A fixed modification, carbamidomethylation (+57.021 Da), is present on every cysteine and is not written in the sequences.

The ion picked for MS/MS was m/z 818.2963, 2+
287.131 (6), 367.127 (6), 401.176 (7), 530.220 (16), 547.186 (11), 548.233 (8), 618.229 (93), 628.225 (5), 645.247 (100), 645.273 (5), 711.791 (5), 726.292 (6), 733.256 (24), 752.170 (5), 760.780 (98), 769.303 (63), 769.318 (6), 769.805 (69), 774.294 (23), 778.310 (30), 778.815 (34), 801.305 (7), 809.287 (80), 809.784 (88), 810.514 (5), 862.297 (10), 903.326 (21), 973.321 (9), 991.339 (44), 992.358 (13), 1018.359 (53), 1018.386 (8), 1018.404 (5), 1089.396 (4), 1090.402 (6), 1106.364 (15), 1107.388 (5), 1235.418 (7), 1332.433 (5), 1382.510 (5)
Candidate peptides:
  DREEDEEDAY[Phospho]ER (very strong)
Monoisotopic mass: 1634.5734 Da
Bond coverage: 9 of 11
Source protein: RNA-binding protein 25 (RBM25, P49756)
Protein positions: 432-443
Organism: Homo sapiens
Measured neutral mass: 1634.578 Da
Residues whose order the peaks leave open: R2-E3, E11-R12
Marked peaks:
287.13 y_2-NH3
401.18 b_3
530.22 b_4
547.19 y_3
618.23 y_4
628.23 b_5-NH3
645.25 b_5
733.26 y_5
760.78 y_11++
769.30 prec-H3PO4++
769.81 prec-H3PO4++ 13C
774.29 b_6
809.29 prec-H2O++
809.78 prec-NH3++
862.30 y_6
903.33 b_7
973.32 y_7-H2O
991.34 y_7
1018.36 b_8
1089.40 b_9
1106.36 y_8
1235.42 y_9
1332.43 b_10

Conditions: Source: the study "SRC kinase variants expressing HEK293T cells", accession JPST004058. This one is from Homo sapiens. The sample: strain: HEK293T; material: cell lysate; extract: TiO2 phosphopeptide enrichment. Enzymatic digestion was performed using trypsin.